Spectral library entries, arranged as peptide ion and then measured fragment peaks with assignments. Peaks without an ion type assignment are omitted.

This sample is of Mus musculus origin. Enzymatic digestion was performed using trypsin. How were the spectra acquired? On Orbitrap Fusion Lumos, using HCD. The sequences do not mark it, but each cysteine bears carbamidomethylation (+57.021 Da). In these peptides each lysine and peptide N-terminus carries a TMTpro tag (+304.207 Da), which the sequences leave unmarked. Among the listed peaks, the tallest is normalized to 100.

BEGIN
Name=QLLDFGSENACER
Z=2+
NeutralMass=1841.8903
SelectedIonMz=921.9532
mass/charge;rel_int;ion
1069.4376;100;y9
433.2735;63;b1
175.1191;51;y1
774.4670;49;b4
546.3568;35;b2
649.2742;31;y5
305.2145;20;intact tag
1184.4614;19;y10
405.2781;17;a1
632.2471;14;y5-NH3
1052.4216;14;y9-NH3
659.4431;13;b3
535.2295;13;y4
913.9446;13;parent-NH3^2 M+1
447.1662;11;y3-NH3
1297.5570;10;y11
518.3609;8;a2
464.1940;8;y3
978.5610;7;b6
1410.6326;7;y12
865.3425;6;y7
120.0809;6;immonium F
1167.4320;6;y10-NH3
913.4463;6;parent-NH3^2
158.0926;6;y1-NH3
304.1607;5;y2
778.3178;5;y6
244.0932;5;internal EN
1047.5826;5;b7-H2O
290.0823;5;internal CE
287.1352;4;y2-NH3
112.0870;4;immonium R-NH3
END
Estimated confidence: secure

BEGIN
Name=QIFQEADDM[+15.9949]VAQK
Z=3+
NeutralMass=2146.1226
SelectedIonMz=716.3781
mass/charge;rel_int;ion
451.3201;100;y1
546.3574;86;b2
650.4156;86;y3
693.4264;61;b3
433.2731;55;b1
579.3779;54;y2
821.4875;43;b4
120.0808;32;immonium F
305.2138;31;intact tag
562.3516;28;y2-NH3
1136.5891;14;b7
END
Estimated confidence: probable

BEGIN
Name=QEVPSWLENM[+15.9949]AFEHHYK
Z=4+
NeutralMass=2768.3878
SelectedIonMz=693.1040
mass/charge;rel_int;ion
451.3206;100;y1
661.3843;63;b3
562.3167;57;b2
159.0917;54;immonium W
110.0712;42;immonium H
614.3825;33;y2
120.0807;31;immonium F
305.2152;28;intact tag
751.4410;28;y3
813.3914;24;y10^2
827.4593;23;b5-H2O
869.9338;19;y11^2
433.2741;17;b1
136.0757;17;immonium Y
845.4668;17;b5
633.3869;13;a3
781.3942;13;y10-CH4SO^2
837.9289;13;y11-CH4SO^2
101.0707;12;immonium Q
END
Estimated confidence: secure

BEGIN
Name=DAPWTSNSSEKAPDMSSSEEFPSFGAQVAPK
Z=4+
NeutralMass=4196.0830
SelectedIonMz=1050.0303
mass/charge;rel_int;ion
548.3732;100;y2
619.4105;42;y3
941.9943;24;b12^2
451.3203;20;y1
906.4755;18;b11^2
420.2416;18;b1
491.2793;15;b2
718.4800;11;y4
774.4117;9;b4
588.2795;9;internal PSFGAQ
305.2148;8;intact tag
1048.0320;7;b14^2
274.6899;6;y2^2
120.0810;6;immonium F
875.4587;6;b5
1309.1244;5;b19^2 M+1
314.1500;5;internal FPS-H2O
460.2181;5;internal PSFGA
1373.1451;4;b20^2
167.0818;4;internal PS-H2O
185.0921;4;internal PS
974.5963;4;y7
389.1829;3;internal PSFG
257.1253;3;internal GAQ
746.4148;3;a4
463.2845;3;a2
299.1717;3;internal AQV
917.5731;3;y6
200.1030;3;internal AQ
1157.0757;3;b16^2
213.0870;2;internal PD
332.1605;2;internal FPS
962.4915;2;b6
933.4863;2;b12-NH3^2
404.1939;2;internal FGAQ
829.5114;2;y5-NH3
1308.6234;2;b19^2
601.4011;2;y3-H2O
END
Estimated confidence: secure